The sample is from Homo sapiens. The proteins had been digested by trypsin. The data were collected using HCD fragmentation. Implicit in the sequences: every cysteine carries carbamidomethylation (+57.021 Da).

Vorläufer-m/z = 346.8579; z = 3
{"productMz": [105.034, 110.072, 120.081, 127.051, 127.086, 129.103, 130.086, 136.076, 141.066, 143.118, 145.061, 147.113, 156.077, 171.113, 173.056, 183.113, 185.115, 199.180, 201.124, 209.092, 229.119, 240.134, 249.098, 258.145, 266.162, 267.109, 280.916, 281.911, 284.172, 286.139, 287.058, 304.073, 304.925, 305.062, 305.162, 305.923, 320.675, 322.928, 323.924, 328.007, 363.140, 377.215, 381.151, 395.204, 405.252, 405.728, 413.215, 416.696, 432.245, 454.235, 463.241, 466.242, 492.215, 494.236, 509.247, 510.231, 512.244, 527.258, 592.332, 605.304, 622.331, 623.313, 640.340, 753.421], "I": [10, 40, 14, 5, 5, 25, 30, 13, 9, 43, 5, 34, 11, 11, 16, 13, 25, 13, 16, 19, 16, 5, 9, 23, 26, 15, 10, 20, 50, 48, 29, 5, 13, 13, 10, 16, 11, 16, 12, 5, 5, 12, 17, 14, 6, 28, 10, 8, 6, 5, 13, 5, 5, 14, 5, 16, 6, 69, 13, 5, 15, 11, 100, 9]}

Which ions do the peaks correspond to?
y(1) +K (147.113) | y(2) +H (284.172) | y(3) +E (413.215) | y(4) +N (527.258) | y(5) +L (640.340) | y(5)(2+) (320.675) | y(6) +L (753.421) | y(6)(2+) (377.215) | y(7)(2+) +G (405.728) | y(8)(2+) +D (463.241) | b(2) +ID (229.119) | b(3) +G (286.139) | y(1)-H2O (129.103) | y(1)-NH3 (130.086) | y(2)-H2O (266.162) | y(3)-H2O (395.204) | y(4)-H2O (509.247) | y(4)-NH3 (510.231) | y(5)-H2O (622.331) | y(5)-NH3 (623.313) | y(8)-H2O(2+) (454.235) | a(2) (201.124) | a(3) (258.145) | int GL-CO (143.118) | int DG-CO (145.061) | int GL (171.113) | int DG (173.056) | int EH-H2O (249.098) | int EH (267.109) | int NEH-H2O (363.140) | int NEH (381.151) | int LNEH (494.236) | imm H (110.072)

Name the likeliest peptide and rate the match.
IDGLLNEHK
Probability correct: 0.99

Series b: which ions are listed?
b2 and b3.

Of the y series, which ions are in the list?
y1, y2, y3, y4, y5, y6, y7 and y8.

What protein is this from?
Proline-rich protein 12 (PRR12, Q9ULL5), residues 1885 to 1893.